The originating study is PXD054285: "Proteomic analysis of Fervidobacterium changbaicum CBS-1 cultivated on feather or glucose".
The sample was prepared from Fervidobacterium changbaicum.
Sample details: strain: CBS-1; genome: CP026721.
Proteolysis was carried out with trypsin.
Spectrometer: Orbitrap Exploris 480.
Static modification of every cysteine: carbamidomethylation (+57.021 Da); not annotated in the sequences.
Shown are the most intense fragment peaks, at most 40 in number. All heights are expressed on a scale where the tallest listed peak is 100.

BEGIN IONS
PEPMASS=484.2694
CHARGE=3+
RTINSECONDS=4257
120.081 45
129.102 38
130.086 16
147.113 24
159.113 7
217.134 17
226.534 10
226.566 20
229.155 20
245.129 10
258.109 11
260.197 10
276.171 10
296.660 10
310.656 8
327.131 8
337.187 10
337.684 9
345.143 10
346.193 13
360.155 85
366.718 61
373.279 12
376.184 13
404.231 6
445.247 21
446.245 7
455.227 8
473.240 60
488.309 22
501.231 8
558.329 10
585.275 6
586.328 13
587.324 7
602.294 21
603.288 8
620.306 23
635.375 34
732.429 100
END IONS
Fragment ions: 147.113 [y1], 260.197 [y2], 373.279 [y3], 488.309 [y4], 635.375 [y5], 732.429 [y6], 366.718 [y6^2], 276.171 [b2], 404.231 [b3], 620.306 [b5], 310.656 [b5^2], 129.102 [y1-H2O], 130.086 [y1-NH3], 602.294 [b5-H2O], 473.240 [b8-H2O^2], 217.134 [int. PF-CO], 245.129 [int. PF], 258.109 [int. QE], 327.131 [int. QES-H2O], 345.143 [int. QES], 360.155 [int. PFD], 376.184 [int. FDL], 586.328 [int. PFDLL], 120.081 [imm F]
Best hit: FKQESVPFDLLK [high, 99%]
PTMs: none | Chemical formula: C69H107N15O19 | Theoretical neutral mass: 1449.7868 Da | Precursor mass error: -0.3 ppm | Share of listed intensity explained: 79% | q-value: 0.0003 | Source protein: Nitroreductase (CBS1_09875, A0ABX5QUY7) | Protein's organism: Fervidobacterium changbaicum